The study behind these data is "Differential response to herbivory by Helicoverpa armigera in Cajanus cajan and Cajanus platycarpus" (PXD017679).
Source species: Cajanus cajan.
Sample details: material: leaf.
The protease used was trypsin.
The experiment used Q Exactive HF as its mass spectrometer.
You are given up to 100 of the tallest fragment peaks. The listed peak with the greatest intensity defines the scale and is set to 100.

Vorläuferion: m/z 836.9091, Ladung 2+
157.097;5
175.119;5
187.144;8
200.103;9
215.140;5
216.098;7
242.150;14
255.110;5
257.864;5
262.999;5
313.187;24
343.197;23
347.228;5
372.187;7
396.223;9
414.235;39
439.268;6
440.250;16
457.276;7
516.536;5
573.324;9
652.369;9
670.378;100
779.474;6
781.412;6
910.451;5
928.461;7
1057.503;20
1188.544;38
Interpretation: VGTNIMEEEPPESLK, firm
PTMs: none
Elemental formula: C71H117N17O27S
Calculated monoisotopic mass: 1671.8026 Da
Precursor error: +0.7 ppm
Intensity explained: 53%
Precursor neutral mass: 1671.804 Da
Residues the ladder does not order: V1-G2, T3-N4, P11-E12, S13-K15
Interpreted peaks:
347.23  y3
573.32  y5
670.38  y6
928.46  y8
1057.50  y9
1188.54  y10
157.10  b2
372.19  b4
652.37  y6-H2O
781.41  y7-H2O
910.45  y8-H2O
216.10  internal TN